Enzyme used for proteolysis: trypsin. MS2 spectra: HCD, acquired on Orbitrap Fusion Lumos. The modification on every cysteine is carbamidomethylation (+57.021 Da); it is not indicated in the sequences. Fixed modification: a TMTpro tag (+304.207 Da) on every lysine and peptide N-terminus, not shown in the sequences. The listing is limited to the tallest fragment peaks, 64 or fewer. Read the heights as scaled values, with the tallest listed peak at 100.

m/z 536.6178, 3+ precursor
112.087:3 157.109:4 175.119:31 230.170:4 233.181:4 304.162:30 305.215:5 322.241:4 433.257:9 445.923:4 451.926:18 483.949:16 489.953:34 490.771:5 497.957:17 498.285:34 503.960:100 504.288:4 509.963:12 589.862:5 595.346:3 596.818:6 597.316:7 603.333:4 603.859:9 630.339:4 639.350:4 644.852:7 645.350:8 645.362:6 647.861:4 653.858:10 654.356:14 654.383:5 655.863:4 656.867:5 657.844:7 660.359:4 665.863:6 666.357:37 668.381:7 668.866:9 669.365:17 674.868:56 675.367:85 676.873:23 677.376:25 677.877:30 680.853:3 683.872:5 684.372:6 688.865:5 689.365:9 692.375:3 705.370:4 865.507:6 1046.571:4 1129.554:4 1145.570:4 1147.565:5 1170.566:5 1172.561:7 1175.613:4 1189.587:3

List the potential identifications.
S(ph)RDKEER
Conf.: 0.99

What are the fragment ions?
175.119 [y1], 304.162 [y2], 865.507 [y4], 433.257 [y4++], 490.771 [y5++], 157.109 [y1-H2O], 645.362 [b3-H3PO4], 603.859 [b5-H3PO4++], 668.381 [b6-H3PO4++], 503.960 [precursor-H3PO4+++], 677.376 [DKE internal], 112.087 [R-NH3 immonium], 305.215 [whole tag]

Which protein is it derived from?
U1 small nuclear ribonucleoprotein 70 kDa (SNRNP70, P08621), residues 268 to 274.

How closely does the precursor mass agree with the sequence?
-0.6 ppm, based on a calculated m/z of 536.6181.

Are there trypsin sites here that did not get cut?
2 missed, following R2 and K4.

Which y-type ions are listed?
y1, y2, y4 and y5.